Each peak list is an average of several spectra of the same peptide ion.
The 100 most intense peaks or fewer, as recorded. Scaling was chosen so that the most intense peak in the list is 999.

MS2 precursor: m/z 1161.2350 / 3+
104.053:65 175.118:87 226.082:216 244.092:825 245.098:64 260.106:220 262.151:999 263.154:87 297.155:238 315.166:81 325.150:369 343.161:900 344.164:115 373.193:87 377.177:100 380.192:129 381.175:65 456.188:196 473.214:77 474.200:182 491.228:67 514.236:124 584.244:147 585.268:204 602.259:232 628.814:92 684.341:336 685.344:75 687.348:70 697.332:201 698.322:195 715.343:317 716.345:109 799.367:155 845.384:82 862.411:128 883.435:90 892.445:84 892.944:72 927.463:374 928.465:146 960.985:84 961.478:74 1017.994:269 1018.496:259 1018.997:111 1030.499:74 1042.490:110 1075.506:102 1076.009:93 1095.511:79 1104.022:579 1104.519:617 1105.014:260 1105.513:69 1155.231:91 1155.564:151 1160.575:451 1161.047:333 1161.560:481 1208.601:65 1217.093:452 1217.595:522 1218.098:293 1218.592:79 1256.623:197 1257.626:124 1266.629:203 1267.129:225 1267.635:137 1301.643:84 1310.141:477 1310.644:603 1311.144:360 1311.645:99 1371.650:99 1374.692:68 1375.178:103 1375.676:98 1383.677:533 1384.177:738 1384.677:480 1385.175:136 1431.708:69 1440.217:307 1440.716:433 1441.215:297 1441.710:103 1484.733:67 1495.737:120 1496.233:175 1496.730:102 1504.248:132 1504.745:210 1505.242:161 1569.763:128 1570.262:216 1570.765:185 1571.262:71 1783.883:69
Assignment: ENVMQLFSVLLGDN(deam)HGLEIDTLDKDVAHDSR (98%)
Modifications: deamidation on N14 | Chemical formula: C149H237N41O53S | Theoretical neutral mass: 3480.6831 Da | Bonds covered: 19 of 30
Assignments: 175.118 (y1); 262.151 (y2); 377.177 (y3); 514.236 (y4); 585.268 (y5); 684.341 (y6); 799.367 (y7); 927.463 (y8); 1042.490 (y9); 1256.623 (y11); 628.814 (y11++); 1371.650 (y12); 1484.733 (y13); 1783.883 (y16); 892.445 (y16++); 244.092 (b2); 343.161 (b3); 474.200 (b4); 602.259 (b5); 715.343 (b6); 862.411 (b7); 883.435 (y16-H2O++); 1095.511 (y20-H2O++); 1301.643 (y24-H2O++); 1495.737 (y27-H2O++); 226.082 (b2-H2O); 325.150 (b3-H2O); 456.188 (b4-H2O); 584.244 (b5-H2O); 697.332 (b6-H2O); 698.322 (b6-NH3); 845.384 (b7-NH3); 1030.499 (b9-H2O); 1440.217 (b26-H2O++); 315.166 (a3); 687.348 (a6); 1155.231 (parent-H2O+++); 260.106 (int. MQ); 373.193 (int. MQL); 473.214 (int. NVMQ); 104.053 (Imm-M); 245.098 (b2 M+1); 263.154 (y2 M+1); 344.164 (b3 M+1); 685.344 (y6 M+1); 716.345 (b6 M+1); 892.944 (y16++ M+1); 928.465 (y8 M+1); 1155.564 (parent-H2O+++ M+1); 1257.626 (y11 M+1); 1440.716 (b26-H2O++ M+1); 1441.215 (b26-H2O++ M+2); 1441.710 (b26-H2O++ M+3); 1496.233 (y27-H2O++ M+1); 1496.730 (y27-H2O++ M+2)

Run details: Sample: Escherichia coli. The fragmentation method was HCD.